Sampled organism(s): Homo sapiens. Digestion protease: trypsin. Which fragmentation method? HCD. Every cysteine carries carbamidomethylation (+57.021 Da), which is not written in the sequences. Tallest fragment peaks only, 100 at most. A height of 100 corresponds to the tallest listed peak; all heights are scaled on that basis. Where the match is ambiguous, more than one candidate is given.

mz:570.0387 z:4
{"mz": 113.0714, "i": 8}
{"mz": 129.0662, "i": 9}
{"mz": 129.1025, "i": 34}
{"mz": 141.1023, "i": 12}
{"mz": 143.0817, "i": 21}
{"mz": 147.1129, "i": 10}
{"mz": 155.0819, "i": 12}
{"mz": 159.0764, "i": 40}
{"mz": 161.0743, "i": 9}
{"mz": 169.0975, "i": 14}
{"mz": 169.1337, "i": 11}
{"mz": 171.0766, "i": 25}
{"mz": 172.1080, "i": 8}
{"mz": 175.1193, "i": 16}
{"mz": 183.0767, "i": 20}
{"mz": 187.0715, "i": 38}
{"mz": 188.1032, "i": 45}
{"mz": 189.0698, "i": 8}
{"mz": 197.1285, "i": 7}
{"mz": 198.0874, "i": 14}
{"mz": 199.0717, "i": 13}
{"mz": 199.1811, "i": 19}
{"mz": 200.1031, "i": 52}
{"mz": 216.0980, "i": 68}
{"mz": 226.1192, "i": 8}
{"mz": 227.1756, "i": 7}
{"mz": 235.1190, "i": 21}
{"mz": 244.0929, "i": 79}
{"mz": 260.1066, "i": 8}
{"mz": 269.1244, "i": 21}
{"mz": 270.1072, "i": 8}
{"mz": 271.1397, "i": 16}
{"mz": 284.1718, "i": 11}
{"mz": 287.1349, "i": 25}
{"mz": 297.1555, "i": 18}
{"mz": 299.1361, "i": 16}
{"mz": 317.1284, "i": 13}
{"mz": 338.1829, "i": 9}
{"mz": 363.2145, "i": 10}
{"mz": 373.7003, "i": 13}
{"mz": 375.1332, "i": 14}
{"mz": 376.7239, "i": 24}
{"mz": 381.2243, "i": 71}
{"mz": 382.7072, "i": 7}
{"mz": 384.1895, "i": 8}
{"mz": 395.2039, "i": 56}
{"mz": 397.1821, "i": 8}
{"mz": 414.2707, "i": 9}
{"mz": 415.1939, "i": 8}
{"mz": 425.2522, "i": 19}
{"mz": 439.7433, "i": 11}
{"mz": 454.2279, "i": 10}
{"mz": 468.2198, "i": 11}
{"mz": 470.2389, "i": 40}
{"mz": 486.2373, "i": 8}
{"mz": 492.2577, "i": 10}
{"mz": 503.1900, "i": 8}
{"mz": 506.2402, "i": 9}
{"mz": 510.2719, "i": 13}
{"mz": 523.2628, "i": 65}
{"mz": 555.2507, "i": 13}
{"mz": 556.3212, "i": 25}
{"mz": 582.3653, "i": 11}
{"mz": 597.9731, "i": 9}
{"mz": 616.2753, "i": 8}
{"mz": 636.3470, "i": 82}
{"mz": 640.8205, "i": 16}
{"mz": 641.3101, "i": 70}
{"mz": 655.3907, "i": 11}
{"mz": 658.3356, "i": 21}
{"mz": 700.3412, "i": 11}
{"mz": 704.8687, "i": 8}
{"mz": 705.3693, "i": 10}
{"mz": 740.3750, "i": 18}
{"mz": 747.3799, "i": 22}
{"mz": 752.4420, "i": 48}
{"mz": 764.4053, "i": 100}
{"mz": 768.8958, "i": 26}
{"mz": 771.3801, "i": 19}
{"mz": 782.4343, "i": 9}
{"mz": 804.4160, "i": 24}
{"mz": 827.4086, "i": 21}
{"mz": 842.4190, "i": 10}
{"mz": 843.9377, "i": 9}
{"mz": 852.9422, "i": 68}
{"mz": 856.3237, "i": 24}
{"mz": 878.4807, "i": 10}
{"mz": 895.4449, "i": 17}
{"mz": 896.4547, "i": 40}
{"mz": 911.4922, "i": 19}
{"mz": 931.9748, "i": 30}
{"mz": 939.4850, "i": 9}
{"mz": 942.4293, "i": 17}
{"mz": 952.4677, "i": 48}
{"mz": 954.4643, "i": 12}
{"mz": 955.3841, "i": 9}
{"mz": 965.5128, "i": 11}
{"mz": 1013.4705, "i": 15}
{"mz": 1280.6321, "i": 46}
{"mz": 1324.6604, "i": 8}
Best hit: NTAQASPAGAKPGIADSVMEPHK
ID confidence: 99%
Mods: none | Monoisotopic mass: 2276.1219 Da | Error: +1.7 ppm | Protein: Polyhomeotic-like protein 2 (PHC2, Q8IXK0) | Location: 270-292 | Precursor neutral mass: 2276.126 Da
Annotation:
- 147.1129: y1
- 284.1718: y2
- 381.2243: y3
- 510.2719: y4
- 641.3101: y5
- 740.3750: y6
- 827.4086: y7
- 942.4293: y8
- 1013.4705: y9
- 1280.6321: y12
- 640.8205: y12 2+
- 704.8687: y13 2+
- 768.8958: y15 2+
- 804.4160: y16 2+
- 852.9422: y17 2+
- 896.4547: y18 2+
- 597.9731: y18 3+
- 931.9748: y19 2+
- 216.0980: b2
- 287.1349: b3
- 415.1939: b4
- 129.1025: y1-H2O
- 363.2145: y3-H2O
- 492.2577: y4-H2O
- 843.9377: y17-H2O 2+
- 198.0874: b2-H2O
- 199.0717: b2-NH3
- 269.1244: b3-H2O
- 270.1072: b3-NH3
- 397.1821: b4-H2O
- 468.2198: b5-H2O
- 555.2507: b6-H2O
- 188.1032: a2
- 200.1031: internal AGA
- 226.1192: internal PAG
- 271.1397: internal AQA
- 297.1555: internal PAGA
- 384.1895: internal QASP
- 425.2522: internal PAGAK
- 454.2279: internal PGIAD
- 705.3693: y13 2+ isotope